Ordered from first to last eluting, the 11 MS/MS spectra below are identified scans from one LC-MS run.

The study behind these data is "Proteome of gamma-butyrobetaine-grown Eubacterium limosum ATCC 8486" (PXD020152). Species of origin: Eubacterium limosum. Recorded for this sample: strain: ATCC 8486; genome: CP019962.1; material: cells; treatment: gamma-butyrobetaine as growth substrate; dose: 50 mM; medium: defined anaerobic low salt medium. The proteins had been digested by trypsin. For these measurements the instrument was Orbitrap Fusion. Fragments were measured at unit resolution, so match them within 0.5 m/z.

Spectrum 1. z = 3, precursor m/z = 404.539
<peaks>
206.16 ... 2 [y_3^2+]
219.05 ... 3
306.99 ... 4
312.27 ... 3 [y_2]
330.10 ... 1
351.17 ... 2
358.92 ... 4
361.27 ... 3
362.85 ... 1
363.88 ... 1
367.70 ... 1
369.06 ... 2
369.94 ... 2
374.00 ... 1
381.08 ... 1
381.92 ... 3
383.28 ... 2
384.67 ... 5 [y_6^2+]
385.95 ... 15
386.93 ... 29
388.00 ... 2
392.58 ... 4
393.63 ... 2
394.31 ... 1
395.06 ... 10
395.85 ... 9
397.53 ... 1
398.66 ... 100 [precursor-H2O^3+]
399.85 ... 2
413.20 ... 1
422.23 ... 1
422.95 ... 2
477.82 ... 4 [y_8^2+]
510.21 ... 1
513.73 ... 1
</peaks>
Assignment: EKADVEEVHR
How sure: 90%
Calculated monoisotopic mass: 1210.5942 Da | Backbone bonds with an ion: 4 of 9 | Residues the ladder does not order: E1-K2, A3-D4, V5-E7, H9-R10

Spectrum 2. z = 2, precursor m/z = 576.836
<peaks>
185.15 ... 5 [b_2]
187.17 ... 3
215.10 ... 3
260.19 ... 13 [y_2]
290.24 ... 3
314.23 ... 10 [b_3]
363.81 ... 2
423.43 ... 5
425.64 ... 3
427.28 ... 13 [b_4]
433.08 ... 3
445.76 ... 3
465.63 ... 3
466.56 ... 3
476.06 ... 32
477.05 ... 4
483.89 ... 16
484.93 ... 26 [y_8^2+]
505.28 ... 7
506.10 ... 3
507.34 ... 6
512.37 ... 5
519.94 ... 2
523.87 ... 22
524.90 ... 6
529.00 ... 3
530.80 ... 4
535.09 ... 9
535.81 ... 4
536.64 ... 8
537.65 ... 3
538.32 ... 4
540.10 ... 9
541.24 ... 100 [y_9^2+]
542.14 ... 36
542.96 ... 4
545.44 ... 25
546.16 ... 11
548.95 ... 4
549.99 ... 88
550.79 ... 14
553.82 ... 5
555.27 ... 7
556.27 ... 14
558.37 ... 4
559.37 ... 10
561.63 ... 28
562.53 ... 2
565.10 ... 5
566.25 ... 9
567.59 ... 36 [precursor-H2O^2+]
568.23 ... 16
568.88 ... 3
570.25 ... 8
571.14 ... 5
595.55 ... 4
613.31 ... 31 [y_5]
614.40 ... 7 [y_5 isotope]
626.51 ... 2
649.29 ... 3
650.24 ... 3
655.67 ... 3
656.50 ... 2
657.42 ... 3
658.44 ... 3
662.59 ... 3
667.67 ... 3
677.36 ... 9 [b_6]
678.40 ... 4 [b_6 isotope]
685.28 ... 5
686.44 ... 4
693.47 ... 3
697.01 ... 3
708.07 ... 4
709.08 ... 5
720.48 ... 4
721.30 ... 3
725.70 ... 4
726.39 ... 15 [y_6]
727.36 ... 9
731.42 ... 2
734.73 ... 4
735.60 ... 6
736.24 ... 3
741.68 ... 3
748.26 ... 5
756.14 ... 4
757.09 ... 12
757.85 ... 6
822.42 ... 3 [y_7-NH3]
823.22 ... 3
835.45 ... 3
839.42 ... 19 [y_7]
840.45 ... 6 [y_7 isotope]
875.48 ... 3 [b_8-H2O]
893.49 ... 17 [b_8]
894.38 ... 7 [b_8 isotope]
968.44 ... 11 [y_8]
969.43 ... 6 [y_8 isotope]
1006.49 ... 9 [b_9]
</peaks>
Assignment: ALELIHSELK
How sure: 99%
Calculated monoisotopic mass: 1151.6550 Da | Backbone bonds with an ion: 8 of 9 | Residues the ladder does not order: S7-E8

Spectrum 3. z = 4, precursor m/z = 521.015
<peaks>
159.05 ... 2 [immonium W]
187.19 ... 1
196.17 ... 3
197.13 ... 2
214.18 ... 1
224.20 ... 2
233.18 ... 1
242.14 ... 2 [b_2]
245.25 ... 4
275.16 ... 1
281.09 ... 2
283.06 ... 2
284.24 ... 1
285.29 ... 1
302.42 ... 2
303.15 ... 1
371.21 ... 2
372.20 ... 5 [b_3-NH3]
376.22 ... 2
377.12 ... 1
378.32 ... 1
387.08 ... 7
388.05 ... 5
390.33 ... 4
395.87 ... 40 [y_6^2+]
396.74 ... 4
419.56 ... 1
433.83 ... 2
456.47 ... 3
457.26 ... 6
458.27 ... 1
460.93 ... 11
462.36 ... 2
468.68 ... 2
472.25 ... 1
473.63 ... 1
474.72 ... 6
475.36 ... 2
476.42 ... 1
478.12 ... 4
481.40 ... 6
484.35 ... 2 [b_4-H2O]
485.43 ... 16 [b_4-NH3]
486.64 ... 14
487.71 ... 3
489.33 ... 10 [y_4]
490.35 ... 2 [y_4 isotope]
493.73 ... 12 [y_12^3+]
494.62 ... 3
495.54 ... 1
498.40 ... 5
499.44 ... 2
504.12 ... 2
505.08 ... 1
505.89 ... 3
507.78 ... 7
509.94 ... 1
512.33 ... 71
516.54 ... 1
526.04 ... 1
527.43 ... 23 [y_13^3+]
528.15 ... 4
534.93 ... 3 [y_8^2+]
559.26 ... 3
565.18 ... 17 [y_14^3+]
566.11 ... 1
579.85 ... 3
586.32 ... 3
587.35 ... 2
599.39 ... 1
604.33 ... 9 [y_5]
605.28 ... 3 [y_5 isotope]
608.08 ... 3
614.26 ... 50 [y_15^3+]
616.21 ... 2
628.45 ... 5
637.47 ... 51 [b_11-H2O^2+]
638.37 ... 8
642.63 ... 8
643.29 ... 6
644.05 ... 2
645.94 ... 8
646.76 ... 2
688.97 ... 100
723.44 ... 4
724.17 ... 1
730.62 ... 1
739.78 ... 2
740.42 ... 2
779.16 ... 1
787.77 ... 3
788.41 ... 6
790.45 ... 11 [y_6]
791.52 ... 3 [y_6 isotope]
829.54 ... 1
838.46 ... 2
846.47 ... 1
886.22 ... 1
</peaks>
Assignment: QIFITGHSEYDWDTLKK
How sure: 99%
Calculated monoisotopic mass: 2080.0266 Da | Backbone bonds with an ion: 8 of 16 | Residues the ladder does not order: Q1-I2, G6-E9, Y10-D11, T14-K17

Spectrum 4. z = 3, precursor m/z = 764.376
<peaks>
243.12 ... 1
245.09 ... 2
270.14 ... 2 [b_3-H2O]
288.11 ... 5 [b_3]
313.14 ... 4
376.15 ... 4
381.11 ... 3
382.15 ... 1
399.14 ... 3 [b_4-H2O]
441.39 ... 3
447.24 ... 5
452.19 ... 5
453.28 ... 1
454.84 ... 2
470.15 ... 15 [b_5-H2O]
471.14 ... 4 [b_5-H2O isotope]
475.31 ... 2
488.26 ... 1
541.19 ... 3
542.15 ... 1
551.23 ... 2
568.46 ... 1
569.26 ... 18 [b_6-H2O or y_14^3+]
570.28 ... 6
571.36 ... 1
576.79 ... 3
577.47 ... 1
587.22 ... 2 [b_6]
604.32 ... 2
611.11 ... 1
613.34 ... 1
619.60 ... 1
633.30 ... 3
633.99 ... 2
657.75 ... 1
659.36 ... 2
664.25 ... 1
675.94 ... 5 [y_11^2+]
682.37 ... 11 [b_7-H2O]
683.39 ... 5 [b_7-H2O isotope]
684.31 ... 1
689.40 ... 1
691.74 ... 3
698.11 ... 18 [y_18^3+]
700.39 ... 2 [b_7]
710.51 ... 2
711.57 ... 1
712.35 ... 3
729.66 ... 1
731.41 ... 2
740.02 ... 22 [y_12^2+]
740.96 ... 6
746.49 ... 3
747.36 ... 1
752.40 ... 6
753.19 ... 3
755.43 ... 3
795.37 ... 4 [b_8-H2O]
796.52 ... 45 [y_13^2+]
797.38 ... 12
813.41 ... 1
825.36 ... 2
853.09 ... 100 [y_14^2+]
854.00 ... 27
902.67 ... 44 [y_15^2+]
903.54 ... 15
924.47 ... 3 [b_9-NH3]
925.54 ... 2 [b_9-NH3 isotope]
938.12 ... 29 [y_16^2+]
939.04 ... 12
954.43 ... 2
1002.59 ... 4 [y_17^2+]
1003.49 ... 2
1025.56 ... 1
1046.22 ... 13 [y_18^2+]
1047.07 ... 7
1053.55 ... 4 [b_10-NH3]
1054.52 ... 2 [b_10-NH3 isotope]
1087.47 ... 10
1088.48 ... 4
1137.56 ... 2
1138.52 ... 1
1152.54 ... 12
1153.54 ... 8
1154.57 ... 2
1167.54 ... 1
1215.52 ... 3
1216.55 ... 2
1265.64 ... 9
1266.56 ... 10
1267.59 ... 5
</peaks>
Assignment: EASEAVLLQEEALAEKEM[+15.9949]ER
How sure: 99%
Calculated monoisotopic mass: 2290.0999 Da | Backbone bonds with an ion: 8 of 19 | Residues the ladder does not order: E1-A2, E10-R20

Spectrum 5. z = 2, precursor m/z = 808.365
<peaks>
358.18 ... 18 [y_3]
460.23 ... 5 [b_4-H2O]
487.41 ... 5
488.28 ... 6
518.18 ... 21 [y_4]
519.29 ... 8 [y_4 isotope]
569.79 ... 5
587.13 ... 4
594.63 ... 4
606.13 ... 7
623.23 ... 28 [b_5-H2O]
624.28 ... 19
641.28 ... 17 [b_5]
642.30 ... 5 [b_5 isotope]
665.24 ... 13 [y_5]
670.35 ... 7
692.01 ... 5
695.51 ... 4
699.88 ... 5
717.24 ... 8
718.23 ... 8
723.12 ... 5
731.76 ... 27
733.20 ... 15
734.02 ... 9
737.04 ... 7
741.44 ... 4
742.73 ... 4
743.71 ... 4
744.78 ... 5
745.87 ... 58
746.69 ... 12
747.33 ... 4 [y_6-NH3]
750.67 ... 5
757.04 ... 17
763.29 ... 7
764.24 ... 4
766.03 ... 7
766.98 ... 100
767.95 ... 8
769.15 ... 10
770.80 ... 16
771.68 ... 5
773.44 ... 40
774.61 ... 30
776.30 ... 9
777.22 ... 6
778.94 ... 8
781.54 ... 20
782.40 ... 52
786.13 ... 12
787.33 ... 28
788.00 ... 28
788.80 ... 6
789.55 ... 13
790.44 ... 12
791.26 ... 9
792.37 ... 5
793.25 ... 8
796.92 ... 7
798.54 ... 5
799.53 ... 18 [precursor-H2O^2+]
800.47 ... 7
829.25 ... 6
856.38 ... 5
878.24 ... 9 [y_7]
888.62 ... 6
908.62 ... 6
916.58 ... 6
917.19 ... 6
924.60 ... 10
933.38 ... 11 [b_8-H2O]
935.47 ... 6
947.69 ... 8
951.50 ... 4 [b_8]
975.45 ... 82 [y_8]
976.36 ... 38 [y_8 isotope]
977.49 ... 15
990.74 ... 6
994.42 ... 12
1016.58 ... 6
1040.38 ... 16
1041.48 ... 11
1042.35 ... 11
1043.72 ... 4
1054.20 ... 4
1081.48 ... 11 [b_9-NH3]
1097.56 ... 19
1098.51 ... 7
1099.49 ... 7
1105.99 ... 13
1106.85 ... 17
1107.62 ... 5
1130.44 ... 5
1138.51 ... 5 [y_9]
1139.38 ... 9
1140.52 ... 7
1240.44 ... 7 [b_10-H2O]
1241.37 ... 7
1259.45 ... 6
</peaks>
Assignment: EFSNYPNVFC[+57.0215]PNK
How sure: 99%
Calculated monoisotopic mass: 1614.7137 Da | Backbone bonds with an ion: 6 of 12 | Residues the ladder does not order: E1-N4, N7-V8, P11-K13

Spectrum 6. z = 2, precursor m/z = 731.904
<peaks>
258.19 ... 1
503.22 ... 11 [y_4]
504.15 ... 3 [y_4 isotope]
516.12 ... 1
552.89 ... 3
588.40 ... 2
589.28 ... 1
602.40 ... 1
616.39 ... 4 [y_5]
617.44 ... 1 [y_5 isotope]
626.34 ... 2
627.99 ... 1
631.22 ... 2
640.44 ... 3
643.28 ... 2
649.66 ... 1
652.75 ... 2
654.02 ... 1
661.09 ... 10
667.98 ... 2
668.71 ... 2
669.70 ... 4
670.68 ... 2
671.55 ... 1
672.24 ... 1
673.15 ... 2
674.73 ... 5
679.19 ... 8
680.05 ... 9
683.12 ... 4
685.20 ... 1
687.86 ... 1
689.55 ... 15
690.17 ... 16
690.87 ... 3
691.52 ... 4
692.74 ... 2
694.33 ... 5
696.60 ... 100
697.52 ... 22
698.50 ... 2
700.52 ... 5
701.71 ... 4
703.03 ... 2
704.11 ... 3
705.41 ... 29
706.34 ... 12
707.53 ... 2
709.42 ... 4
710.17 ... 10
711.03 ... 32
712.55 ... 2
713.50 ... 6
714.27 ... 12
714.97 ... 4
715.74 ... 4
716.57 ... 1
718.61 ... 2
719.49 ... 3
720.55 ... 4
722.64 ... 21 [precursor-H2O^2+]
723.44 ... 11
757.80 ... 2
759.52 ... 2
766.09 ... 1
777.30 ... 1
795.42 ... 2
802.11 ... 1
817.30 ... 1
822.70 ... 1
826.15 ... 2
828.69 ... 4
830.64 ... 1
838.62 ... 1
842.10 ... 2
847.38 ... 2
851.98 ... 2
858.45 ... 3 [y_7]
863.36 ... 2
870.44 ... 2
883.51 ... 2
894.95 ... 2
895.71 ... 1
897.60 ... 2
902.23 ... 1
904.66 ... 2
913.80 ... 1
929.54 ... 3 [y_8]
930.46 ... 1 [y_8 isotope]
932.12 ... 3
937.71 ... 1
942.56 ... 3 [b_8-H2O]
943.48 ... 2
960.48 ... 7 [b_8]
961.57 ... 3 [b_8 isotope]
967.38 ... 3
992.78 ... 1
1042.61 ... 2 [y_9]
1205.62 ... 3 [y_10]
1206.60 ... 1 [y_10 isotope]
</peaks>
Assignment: EKYLAELLPMQK
How sure: 90%
Calculated monoisotopic mass: 1461.7901 Da | Backbone bonds with an ion: 6 of 11 | Residues the ladder does not order: E1-K2, E6-L7, P9-K12

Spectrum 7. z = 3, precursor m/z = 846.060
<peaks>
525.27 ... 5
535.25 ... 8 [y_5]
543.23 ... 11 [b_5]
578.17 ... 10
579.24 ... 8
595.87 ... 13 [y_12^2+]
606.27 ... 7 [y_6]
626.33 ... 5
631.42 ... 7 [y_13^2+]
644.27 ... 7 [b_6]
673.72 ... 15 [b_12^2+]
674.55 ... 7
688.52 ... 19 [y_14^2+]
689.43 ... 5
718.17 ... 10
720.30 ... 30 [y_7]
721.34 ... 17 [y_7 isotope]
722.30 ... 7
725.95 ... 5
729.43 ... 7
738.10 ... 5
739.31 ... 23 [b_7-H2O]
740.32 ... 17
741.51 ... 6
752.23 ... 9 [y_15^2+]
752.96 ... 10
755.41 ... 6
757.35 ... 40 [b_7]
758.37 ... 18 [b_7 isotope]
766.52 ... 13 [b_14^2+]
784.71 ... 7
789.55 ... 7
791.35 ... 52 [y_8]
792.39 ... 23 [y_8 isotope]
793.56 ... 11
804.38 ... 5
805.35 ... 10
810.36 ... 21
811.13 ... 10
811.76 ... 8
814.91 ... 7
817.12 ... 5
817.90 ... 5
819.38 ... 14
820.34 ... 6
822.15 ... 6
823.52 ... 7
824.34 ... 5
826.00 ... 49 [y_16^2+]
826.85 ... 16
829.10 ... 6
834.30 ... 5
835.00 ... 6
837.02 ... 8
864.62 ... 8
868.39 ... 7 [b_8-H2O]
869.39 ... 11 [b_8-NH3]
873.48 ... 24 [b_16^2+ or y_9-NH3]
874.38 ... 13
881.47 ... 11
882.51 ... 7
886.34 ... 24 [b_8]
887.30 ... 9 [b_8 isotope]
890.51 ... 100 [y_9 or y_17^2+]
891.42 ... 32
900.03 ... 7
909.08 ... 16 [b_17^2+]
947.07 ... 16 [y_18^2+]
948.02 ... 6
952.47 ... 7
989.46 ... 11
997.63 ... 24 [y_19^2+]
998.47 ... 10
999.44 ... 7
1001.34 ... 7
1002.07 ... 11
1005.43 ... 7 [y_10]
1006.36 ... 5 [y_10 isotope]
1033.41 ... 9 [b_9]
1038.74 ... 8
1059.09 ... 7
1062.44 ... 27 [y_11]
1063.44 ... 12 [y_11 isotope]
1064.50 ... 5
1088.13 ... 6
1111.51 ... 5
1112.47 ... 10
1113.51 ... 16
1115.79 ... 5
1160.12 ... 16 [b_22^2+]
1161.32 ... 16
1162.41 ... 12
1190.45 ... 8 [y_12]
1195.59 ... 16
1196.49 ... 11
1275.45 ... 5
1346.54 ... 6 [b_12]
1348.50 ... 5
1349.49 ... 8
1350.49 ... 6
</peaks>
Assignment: EGENLTIEFQNAQGDVANADMAAK
How sure: 99%
Calculated monoisotopic mass: 2535.1547 Da | Backbone bonds with an ion: 15 of 23 | Residues the ladder does not order: E1-L5, D15-V16, D20-A22, A23-K24

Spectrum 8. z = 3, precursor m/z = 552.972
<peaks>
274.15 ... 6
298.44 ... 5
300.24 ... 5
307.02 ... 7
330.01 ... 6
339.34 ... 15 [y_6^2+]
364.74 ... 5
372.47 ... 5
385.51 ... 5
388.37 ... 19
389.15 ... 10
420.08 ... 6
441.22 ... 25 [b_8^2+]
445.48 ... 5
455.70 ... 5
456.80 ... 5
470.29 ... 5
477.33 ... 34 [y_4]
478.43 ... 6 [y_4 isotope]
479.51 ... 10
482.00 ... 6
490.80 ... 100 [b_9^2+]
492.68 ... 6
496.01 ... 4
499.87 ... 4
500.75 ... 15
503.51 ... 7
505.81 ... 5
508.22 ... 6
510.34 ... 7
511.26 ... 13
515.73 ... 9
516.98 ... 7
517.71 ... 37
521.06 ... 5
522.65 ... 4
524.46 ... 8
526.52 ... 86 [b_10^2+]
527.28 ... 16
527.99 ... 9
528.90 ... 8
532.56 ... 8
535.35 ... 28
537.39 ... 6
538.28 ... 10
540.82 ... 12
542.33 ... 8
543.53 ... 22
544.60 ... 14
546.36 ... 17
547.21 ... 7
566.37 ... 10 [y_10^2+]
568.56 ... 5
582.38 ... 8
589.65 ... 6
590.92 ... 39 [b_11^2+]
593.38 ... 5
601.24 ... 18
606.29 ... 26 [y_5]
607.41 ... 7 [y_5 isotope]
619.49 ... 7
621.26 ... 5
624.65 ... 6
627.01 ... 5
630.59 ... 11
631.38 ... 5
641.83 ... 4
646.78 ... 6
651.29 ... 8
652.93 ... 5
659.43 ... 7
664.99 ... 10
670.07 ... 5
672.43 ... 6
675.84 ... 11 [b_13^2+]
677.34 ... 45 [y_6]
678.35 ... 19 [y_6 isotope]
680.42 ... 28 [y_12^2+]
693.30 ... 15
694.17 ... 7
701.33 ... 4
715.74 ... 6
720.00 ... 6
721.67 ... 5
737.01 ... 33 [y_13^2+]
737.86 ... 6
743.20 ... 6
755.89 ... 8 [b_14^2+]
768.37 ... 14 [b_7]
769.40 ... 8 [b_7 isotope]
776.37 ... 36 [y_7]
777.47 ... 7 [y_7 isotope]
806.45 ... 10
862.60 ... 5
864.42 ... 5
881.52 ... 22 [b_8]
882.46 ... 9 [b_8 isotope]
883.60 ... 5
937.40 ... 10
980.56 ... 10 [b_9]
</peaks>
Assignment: ALILDNQLVAEGIC[+57.0215]K
How sure: 99%
Calculated monoisotopic mass: 1655.8916 Da | Backbone bonds with an ion: 10 of 14 | Residues the ladder does not order: A1-L2, L4-D5, N6-Q7, G12-I13

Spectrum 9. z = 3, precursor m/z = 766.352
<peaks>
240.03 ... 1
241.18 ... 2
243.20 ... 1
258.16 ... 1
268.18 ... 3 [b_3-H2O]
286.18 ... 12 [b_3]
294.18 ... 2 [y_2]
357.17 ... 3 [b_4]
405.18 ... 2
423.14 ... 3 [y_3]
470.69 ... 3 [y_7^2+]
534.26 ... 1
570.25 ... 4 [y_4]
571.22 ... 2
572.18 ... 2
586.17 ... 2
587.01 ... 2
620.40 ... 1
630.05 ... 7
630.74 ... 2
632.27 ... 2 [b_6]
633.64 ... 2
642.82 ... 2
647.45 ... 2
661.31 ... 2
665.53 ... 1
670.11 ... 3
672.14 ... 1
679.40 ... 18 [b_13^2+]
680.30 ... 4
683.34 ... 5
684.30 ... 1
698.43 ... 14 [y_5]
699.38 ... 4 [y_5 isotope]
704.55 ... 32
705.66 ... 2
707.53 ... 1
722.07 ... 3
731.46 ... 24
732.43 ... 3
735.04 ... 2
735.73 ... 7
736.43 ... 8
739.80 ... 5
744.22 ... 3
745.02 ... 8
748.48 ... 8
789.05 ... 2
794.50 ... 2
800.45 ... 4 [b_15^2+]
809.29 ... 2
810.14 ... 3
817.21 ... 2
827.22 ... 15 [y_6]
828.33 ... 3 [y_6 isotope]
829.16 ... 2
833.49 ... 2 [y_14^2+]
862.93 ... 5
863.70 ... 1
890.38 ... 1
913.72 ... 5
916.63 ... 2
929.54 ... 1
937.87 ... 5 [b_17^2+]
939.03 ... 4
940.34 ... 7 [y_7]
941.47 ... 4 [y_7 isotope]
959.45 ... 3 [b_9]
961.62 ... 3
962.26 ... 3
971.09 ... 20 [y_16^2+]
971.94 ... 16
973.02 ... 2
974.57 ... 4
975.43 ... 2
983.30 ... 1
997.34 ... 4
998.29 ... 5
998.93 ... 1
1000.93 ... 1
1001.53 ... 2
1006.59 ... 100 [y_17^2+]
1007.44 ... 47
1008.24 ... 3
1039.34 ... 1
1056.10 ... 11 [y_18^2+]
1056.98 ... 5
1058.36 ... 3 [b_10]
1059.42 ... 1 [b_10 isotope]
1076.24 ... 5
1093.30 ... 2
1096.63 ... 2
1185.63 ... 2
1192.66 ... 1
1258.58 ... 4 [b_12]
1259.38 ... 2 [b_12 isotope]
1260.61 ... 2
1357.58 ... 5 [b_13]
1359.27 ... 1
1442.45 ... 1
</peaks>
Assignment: DAVADC[+57.0215]DLVVEAVLEQM[+15.9949]EM[+15.9949]K
How sure: 98%
Calculated monoisotopic mass: 2296.0273 Da | Backbone bonds with an ion: 13 of 19 | Residues the ladder does not order: D1-A2, D5-C6, D7-V9, E11-A12, M19-K20

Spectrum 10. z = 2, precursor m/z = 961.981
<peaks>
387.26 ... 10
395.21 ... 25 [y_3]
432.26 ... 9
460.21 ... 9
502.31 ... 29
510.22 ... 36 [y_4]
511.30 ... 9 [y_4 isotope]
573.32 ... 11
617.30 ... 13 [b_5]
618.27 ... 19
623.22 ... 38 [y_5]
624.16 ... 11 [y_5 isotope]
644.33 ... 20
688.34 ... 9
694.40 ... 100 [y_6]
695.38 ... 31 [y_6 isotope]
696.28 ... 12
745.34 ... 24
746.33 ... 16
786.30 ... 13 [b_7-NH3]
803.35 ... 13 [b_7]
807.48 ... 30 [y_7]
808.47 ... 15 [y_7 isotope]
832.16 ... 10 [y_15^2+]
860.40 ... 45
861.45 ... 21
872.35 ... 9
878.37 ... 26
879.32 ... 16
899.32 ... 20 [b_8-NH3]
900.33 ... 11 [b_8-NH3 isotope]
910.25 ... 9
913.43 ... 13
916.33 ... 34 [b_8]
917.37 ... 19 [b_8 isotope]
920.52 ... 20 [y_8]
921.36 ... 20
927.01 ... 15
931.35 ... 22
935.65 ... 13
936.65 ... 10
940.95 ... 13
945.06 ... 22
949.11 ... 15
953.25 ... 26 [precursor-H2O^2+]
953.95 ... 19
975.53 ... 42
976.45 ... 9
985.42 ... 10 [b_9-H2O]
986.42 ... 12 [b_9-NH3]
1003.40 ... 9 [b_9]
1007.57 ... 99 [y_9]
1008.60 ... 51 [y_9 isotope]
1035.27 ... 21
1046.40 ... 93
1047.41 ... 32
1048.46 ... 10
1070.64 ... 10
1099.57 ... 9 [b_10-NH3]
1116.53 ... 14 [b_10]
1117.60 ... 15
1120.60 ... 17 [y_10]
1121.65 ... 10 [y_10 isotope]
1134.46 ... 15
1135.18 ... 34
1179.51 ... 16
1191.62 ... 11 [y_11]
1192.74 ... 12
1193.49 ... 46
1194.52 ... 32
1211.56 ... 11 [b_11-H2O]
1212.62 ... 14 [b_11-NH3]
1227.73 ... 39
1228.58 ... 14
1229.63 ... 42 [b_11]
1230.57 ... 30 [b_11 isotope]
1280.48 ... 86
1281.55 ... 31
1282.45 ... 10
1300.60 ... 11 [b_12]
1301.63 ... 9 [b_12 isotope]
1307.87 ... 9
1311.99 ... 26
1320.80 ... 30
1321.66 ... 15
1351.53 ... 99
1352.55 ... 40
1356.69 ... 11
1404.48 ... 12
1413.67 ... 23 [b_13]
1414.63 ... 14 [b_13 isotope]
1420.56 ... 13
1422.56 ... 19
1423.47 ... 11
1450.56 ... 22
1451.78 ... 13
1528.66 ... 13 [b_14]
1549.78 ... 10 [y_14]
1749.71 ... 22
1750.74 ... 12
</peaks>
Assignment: MEIENDAISLIALDGYR
How sure: 99%
Calculated monoisotopic mass: 1921.9455 Da | Backbone bonds with an ion: 12 of 16 | Residues the ladder does not order: M1-E2, E4-N5, G15-R17

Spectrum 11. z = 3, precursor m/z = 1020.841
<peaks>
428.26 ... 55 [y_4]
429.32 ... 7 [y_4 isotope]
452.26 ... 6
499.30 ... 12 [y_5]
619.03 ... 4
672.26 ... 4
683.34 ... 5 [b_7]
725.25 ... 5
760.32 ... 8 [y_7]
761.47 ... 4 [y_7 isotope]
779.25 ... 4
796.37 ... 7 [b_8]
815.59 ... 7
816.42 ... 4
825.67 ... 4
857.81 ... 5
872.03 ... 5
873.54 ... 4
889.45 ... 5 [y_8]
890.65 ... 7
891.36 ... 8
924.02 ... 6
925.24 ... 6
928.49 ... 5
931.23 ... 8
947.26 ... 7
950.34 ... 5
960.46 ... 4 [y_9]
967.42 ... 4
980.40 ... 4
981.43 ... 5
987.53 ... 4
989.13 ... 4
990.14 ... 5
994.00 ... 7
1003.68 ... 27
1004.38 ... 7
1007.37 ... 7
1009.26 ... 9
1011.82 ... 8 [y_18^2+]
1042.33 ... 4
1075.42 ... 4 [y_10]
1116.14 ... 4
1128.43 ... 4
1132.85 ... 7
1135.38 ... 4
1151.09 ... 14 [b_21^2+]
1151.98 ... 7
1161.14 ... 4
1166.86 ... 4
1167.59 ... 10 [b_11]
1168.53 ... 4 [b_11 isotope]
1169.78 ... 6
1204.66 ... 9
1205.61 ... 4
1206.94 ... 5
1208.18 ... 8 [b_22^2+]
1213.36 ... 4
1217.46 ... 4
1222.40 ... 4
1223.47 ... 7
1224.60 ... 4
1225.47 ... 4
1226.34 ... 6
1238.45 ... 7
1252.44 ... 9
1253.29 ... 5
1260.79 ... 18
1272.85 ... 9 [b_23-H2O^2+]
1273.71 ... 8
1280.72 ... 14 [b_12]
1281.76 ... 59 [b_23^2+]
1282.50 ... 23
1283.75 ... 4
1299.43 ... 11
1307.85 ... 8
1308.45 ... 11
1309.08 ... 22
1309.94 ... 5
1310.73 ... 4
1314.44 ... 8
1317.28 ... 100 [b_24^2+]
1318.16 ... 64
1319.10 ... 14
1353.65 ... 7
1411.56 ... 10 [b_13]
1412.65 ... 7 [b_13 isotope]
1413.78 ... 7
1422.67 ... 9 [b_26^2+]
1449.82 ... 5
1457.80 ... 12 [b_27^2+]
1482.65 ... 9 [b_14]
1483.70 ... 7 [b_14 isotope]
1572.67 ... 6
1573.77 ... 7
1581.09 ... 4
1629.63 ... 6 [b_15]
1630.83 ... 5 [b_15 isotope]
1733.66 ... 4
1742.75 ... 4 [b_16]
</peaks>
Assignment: ILGEAQALQDQLMAM[+15.9949]IDQDAENFAPLAK
How sure: 90%
Could also be: ILGEAQALQDQLM[+15.9949]AMIDQDAENFAPLAK (confidence 10%)
Calculated monoisotopic mass: 3059.4944 Da | Backbone bonds with an ion: 18 of 27 | Residues the ladder does not order: I1-A7, Q9-D10, D17-Q18, P25-L26